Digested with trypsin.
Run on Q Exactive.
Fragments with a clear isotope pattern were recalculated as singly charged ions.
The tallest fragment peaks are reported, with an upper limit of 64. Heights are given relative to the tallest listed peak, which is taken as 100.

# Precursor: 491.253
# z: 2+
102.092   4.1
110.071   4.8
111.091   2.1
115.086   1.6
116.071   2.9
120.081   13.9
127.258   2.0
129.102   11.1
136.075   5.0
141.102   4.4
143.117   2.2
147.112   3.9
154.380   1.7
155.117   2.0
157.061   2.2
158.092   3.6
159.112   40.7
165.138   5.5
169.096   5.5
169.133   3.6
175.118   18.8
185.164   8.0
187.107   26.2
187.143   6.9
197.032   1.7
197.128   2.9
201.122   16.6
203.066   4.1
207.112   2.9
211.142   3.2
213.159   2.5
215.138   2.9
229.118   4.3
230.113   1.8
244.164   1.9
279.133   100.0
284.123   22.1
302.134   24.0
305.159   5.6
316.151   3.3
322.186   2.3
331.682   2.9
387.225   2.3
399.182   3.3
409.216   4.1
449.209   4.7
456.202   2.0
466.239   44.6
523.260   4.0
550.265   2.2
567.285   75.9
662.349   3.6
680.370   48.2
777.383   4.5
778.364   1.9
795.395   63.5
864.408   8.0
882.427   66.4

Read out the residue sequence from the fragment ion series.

The precursor at m/z 491.253 with charge 2+ has a neutral mass of 980.491 Da.

For the y series, read from the C-terminus and start from water plus a proton (19.018):
y1 175.118: +156.100 = R
y2 322.186: +147.068 = F
y3 409.216: +87.030 = S
y4 466.239: +57.023 = G
y5 567.285: +101.046 = T
y6 680.370: +113.085 = L/I
y7 795.395: +115.025 = D
y8 882.427: +87.032 = S
Remaining mass between the last y ion and MH+: 99.07 = V

Reading from the N-terminal end, the b series starts at a proton (1.007):
b2 187.107: +186.100 = maybe S + V; order not shown
b3 302.134: +115.027 = D

Matched to VSDLTGSFR, 980.493 Da calc. These steps cannot tell L from I.

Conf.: very high
Fragment ions:
175.118 y1
322.186 y2
409.216 y3
466.239 y4
567.285 y5
680.370 y6
795.395 y7
882.427 y8
187.107 b2
302.134 b3
158.092 y1-NH3
305.159 y2-NH3
449.209 y4-NH3
550.265 y5-NH3
331.682 y6-H2O++
777.383 y7-H2O
778.364 y7-NH3
169.096 b2-H2O
284.123 b3-H2O
159.112 a2
187.143 internal LT-CO
197.128 internal LT-H2O
201.122 internal DL-CO
203.066 internal SD
215.138 internal LT
229.118 internal DL
316.151 internal SDL
120.081 immonium F